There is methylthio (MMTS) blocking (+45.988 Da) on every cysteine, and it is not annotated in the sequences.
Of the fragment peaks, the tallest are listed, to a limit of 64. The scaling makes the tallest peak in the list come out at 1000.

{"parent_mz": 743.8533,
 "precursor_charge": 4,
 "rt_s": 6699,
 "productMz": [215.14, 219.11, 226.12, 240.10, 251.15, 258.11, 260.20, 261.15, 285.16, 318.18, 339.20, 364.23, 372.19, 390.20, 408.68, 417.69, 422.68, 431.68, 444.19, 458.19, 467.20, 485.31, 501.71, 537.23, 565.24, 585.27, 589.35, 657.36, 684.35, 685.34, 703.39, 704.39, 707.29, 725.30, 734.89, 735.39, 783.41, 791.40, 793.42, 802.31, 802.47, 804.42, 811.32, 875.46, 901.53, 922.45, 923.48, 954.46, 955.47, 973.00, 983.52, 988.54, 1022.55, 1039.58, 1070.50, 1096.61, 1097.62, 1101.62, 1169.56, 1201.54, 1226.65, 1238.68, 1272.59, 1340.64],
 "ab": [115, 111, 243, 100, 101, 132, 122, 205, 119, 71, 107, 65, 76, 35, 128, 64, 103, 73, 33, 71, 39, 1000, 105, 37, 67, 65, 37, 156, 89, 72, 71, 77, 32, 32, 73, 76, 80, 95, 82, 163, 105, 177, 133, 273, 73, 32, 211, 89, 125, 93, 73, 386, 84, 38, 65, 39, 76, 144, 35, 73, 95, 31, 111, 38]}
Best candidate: EQWHGSHASAGNDEDIHILAFGDPQIK
ID confidence: 0.99
Also possible: none close
PTMs: none
Formula: C130H190N38O43
Calculated mass: 2971.3849 Da
Precursor mass error: -0.3 ppm
Protein match: Protein TED1 (TED1, P40533)
Protein positions: 65-91
Residues whose order the peaks leave open: E1-Q2, H4-S6, S9-D15, G22-D23, P24-Q25, I26-K27
Assignments: y2 = 260.20, y4 = 485.31, y6 = 657.36, y7 = 804.42, y8 = 875.46, y9 = 988.54, y10 = 1101.62, y11 = 1238.68, b2 = 258.11, b3 = 444.19, b6 = 725.30, b7²⁺ = 431.68, b8²⁺ = 467.20, b15²⁺ = 811.32, b2-H2O = 240.10, b6-H2O = 707.29, b7-H2O²⁺ = 422.68, b8-H2O²⁺ = 458.19, b9-H2O²⁺ = 501.71, b10-H2O²⁺ = 537.23, b15-H2O²⁺ = 802.31, int. AF = 219.11, int. PQ = 226.12, int. IH = 251.15, int. PQI = 339.20, int. IHI = 364.23

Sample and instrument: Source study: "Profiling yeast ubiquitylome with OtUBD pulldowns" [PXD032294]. The sample is from Saccharomyces cerevisiae. Conditions of this sample: material: whole cell lysate, affinity pulldown eluate; medium: YPD; time: mid-exponential phase. Proteolysis: trypsin. Acquired on Q Exactive.